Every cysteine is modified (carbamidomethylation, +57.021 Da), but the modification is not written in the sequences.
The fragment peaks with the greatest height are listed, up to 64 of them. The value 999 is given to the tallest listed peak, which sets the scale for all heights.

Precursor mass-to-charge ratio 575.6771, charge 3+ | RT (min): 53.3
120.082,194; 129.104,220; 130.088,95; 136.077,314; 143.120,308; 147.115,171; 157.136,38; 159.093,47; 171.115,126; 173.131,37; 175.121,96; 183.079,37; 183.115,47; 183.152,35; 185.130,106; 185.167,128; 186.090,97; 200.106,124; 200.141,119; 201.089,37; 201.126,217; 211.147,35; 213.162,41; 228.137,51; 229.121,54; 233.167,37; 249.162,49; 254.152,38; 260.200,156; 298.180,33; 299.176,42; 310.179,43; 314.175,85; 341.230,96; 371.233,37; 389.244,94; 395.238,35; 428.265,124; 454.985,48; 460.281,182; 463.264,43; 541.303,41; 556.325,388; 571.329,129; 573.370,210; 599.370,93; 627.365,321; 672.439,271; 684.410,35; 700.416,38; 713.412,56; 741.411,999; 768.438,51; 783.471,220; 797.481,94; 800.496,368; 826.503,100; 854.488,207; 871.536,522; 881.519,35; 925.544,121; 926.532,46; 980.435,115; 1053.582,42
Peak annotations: 129.104 = y1-H2O, 130.088 = y1-NH3, 147.115 = y1, 157.136 = int(LA-CO), 183.079 = int(AE-H2O), 185.130 = int(LA), 185.167 = int(VL-CO), 186.090 = int(AN), 200.106 = int(QA), 200.141 = int(NI-CO), 201.089 = int(AE), 213.162 = int(VL), 228.137 = int(NI), 260.200 = y2, 299.176 = int(ANI), 314.175 = int(LAE), 341.230 = b3, 371.233 = y3-H2O, 389.244 = y3, 428.265 = b4, 460.281 = y4, 463.264 = b9²⁺, 556.325 = b5, 573.370 = y5, 599.370 = a6, 627.365 = b6, 672.439 = y6, 713.412 = a7, 741.411 = b7, 783.471 = y7-NH3, 800.496 = y7, 826.503 = a8, 854.488 = b8, 871.536 = y8, 925.544 = b9, 1053.582 = b10
Ranked matches:
1) RLASQANIAQVLAELK - 99%
PTMs: none | Formula: C75H133N23O23 | Precursor error: +8.7 ppm | Backbone bonds with an ion: 13 of 15 | Residues whose order the peaks leave open: R1-A3

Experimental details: Sampled organism(s): Homo sapiens. The spectra were recorded with HCD fragmentation.